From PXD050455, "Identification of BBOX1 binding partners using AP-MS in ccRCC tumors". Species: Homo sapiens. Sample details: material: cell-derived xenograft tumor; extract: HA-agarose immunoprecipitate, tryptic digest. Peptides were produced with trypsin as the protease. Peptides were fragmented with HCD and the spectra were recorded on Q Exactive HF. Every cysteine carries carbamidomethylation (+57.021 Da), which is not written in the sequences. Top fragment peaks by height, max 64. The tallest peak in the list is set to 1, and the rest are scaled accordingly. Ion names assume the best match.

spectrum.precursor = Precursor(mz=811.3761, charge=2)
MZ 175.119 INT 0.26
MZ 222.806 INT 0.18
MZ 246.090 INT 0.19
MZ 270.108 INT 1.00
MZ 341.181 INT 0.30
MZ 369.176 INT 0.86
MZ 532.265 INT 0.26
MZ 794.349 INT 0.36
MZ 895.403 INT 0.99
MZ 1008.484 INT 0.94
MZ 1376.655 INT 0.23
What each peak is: nothing assigned
Rank 1: no confident match
Neutral mass: 1620.738 Da